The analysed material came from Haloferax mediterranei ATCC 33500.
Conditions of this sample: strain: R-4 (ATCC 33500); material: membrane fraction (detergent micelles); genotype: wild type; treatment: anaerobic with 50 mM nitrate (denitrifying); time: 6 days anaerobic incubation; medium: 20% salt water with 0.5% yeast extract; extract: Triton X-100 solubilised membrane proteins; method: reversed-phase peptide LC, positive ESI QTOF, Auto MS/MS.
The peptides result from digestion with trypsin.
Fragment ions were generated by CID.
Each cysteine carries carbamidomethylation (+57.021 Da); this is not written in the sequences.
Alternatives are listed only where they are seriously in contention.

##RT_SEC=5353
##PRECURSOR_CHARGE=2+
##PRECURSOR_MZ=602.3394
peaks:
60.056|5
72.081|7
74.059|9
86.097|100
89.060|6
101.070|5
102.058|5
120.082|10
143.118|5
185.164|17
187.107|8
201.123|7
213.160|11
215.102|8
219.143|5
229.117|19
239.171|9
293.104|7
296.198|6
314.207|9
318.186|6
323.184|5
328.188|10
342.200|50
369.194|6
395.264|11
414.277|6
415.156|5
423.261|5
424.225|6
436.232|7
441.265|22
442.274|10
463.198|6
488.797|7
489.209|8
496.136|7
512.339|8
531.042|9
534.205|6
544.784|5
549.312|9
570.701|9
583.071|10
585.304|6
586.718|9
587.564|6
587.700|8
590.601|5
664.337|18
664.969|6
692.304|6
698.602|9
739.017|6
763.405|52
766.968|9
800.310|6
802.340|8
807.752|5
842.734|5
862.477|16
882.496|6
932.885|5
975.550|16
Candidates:
1. LDLVVDINFR (0.99)
Mods: none
Molecular formula: C55H90N14O16
Theoretical neutral mass: 1202.6659 Da
Error: -1.4 ppm
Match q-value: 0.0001
From protein: Respiratory nitrate reductase subunit alpha (narG, I3R9M9)
Protein's organism: Haloferax mediterranei
Precursor neutral mass: 1202.664 Da
Order not shown by the fragments: L1-D2, F9-R10
Peak labels: 72.081 -> Imm-V, 86.097 -> Imm-L/I, 120.082 -> Imm-F, 185.164 -> internal LV-28, 187.107 -> internal VD-28, 201.123 -> a2, 213.160 -> internal LV, 215.102 -> internal VD, 229.117 -> b2, 314.207 -> a3, 342.200 -> b3, 423.261 -> b4-18, 436.232 -> y3, 441.265 -> b4, 549.312 -> y4, 664.337 -> y5, 763.405 -> y6, 862.477 -> y7, 882.496 -> b8, 975.550 -> y8